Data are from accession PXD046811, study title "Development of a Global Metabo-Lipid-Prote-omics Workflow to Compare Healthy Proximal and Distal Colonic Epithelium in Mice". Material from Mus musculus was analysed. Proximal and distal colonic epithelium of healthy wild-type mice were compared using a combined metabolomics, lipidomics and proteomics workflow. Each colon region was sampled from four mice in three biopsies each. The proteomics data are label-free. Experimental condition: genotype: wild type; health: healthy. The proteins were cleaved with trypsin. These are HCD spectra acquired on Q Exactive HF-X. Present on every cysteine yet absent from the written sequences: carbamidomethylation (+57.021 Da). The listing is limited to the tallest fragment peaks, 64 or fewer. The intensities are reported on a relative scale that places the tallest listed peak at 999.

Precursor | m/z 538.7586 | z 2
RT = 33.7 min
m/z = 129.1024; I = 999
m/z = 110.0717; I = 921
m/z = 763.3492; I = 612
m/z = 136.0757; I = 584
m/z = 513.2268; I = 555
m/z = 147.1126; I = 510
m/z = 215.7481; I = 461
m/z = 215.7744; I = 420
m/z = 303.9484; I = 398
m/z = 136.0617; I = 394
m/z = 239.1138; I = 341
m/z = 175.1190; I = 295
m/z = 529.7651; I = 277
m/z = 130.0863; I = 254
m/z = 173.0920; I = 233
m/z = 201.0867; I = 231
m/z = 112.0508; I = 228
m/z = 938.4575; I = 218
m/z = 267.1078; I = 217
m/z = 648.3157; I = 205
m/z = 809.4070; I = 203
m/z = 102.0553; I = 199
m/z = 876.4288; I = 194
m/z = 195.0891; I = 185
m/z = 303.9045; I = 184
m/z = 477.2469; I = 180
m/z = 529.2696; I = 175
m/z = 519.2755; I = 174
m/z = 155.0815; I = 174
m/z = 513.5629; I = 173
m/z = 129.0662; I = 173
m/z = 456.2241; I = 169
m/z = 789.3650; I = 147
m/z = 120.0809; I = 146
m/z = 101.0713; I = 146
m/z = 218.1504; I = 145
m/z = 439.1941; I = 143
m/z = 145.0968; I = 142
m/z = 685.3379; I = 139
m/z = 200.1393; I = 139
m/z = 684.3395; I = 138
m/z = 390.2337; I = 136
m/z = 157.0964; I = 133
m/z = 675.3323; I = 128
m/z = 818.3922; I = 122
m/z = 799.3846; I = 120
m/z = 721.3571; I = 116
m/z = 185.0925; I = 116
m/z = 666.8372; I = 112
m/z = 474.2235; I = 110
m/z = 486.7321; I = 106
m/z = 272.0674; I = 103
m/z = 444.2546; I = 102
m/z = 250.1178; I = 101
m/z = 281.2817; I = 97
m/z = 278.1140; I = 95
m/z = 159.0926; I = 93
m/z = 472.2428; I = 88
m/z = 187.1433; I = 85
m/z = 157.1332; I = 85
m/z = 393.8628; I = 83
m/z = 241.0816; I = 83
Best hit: EALDEETAAK 0.99
Mods: none
Calculated monoisotopic mass: 1075.5033 Da
Mass error: -0.6 ppm
Intensity explained: 29%
Bond coverage: 7 of 9
From protein: Rab GTPase-binding effector protein 2 (Rabep2, Q91WG2)
Position in protein: 436-445
Species: Mus musculus
Neutral mass: 1075.503 Da
Residues whose order the peaks leave open: E1-A2, T7-A8
Fragment ions:
147.1126  y1 +K
218.1504  y2 +A
390.2337  y4 +TA
519.2755  y5 +E
648.3157  y6 +E
763.3492  y7 +D
876.4288  y8 +L
201.0867  b2 +EA
129.1024  y1-H2O
130.0863  y1-NH3
200.1393  y2-H2O
102.0553  a1
173.0920  a2